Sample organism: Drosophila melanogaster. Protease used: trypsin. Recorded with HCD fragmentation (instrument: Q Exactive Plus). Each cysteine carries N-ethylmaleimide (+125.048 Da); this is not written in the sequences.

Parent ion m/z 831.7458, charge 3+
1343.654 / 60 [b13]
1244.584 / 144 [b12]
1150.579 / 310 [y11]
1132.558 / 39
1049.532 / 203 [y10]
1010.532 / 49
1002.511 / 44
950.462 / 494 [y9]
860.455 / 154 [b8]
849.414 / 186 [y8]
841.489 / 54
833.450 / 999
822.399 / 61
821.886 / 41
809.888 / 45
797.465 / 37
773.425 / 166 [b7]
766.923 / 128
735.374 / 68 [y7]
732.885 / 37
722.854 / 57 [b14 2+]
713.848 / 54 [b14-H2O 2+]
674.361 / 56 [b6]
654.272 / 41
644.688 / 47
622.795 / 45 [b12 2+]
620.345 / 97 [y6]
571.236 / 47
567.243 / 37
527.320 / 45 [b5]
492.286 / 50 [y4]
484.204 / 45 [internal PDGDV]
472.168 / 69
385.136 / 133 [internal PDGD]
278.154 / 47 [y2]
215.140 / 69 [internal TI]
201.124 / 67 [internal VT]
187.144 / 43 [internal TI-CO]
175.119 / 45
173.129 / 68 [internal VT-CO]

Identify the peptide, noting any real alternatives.
GLDKIM(+15.99)VSPDGDVTVTNDGATIMK, 99%

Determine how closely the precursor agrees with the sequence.
Error +0.7 ppm vs. calculated m/z 831.7452.

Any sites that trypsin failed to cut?
Yes, 1: after K4.

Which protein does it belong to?
T-complex protein 1 subunit epsilon (CCT5, Q7KKI0), residues 57 to 80 (other genes whose proteins hold it: 1).

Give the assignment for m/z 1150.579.
The identity of the m/z 1150.579 peak is y11: the last 11 residues (TVTNDGATIMK), charge 1+.